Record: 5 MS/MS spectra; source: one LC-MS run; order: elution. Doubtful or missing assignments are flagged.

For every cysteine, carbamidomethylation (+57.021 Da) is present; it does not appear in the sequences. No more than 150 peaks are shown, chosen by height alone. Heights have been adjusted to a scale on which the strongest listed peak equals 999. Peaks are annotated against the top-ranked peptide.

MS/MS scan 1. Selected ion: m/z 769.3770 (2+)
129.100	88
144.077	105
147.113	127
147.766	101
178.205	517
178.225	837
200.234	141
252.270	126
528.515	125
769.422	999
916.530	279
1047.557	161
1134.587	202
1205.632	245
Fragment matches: {"147.113": "y1", "916.530": "y7", "1047.557": "y8", "1134.587": "y9", "1205.632": "y10", "129.100": "y1-18"}
Candidates:
1. NSMASMSQQLK[GG]AK (very likely)
Mods: a diglycine remnant of ubiquitin on K11; Mass error: +0.4 ppm; Organism: Homo sapiens

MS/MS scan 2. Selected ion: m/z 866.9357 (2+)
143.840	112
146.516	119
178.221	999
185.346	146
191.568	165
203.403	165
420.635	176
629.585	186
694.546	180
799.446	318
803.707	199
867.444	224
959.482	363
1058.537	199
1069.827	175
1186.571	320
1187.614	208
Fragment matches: {"799.446": "y6", "959.482": "y7", "1058.537": "y8"}
Candidates:
1. SVSSSVQVCPEVGK[GG]R (toss-up)

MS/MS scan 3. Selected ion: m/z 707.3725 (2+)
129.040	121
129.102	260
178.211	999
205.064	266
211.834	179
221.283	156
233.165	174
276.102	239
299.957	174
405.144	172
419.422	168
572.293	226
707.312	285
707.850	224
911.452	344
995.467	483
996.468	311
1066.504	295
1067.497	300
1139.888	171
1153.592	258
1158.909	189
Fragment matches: {"911.452": "y8", "1153.592": "y9", "1067.497": "b8", "129.102": "y1-18", "233.165": "a2"}
Candidates:
1. FIK[GG]GTDYQLSK (very likely)
Mods: a diglycine remnant of ubiquitin on K3; Mass error: +0.3 ppm; Organism: Homo sapiens

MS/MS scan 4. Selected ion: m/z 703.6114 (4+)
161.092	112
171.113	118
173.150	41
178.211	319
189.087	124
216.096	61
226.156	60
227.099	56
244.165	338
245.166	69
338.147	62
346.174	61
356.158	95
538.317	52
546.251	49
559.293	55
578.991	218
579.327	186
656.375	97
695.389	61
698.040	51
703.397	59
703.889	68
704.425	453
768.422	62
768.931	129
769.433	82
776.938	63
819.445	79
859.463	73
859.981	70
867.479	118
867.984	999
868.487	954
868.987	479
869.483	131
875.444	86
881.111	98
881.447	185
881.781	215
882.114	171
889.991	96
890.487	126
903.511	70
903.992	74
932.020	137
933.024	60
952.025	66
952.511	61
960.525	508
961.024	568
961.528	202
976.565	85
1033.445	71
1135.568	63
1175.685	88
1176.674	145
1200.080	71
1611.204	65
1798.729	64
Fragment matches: {"244.165": "y2", "656.375": "y11(2+)", "776.938": "y13(2+)", "889.991": "y15(2+)", "881.111": "y22(3+)", "171.113": "b2", "1033.445": "b9", "226.156": "y2-18", "867.479": "y7-18", "768.422": "y13-17(2+)", "245.166": "y2 13C", "881.447": "y22(3+) 13C", "881.781": "y22(3+) 13C2", "882.114": "y22(3+) 13C3", "890.487": "y15(2+) 13C"}
Candidates:
1. AVEEEDKMTPEQLAIKNVGK[GG]QDPK (long shot)
2. AVEEEDKMTPEQLAIK[GG]NVGKQDPK (long shot)

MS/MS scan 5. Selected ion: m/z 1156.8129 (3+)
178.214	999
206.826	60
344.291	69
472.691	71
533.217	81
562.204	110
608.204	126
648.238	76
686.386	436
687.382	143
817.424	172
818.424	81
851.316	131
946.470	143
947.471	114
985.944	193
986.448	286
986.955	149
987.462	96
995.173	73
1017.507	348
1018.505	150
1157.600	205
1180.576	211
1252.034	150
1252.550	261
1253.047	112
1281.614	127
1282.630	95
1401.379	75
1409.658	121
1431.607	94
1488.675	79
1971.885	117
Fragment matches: {"686.386": "y5", "817.424": "y6", "946.470": "y7", "1017.507": "y8", "1180.576": "y9", "1281.614": "y10", "1409.658": "y11", "985.944": "y16(2+)", "1252.034": "y20(2+)", "608.204": "b5", "851.316": "b7", "533.217": "internal PCFQ", "818.424": "y6 13C", "947.471": "y7 13C", "986.448": "y16(2+) 13C", "986.955": "y16(2+) 13C2", "987.462": "y16(2+) 13C3", "1018.505": "y8 13C"}
Candidates:
1. GCQDFGWDPCFQPDGYEQTYAEMPK[GG]AEK (very likely)
Mods: a diglycine remnant of ubiquitin on K25; Mass error: -0.0 ppm; Organism: Homo sapiens

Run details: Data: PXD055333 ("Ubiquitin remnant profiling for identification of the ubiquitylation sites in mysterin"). Organism of origin: Homo sapiens. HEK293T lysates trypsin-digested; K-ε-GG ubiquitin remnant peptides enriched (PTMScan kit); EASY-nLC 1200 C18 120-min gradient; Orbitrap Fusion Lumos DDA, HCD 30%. Sample conditions: strain: HEK293T; material: cells; genotype: mysterin wild type overexpression; extract: K-ε-GG ubiquitin remnant peptide enrichment. Proteins were proteolysed with trypsin. Spectra were recorded on Orbitrap Fusion Lumos using HCD fragmentation.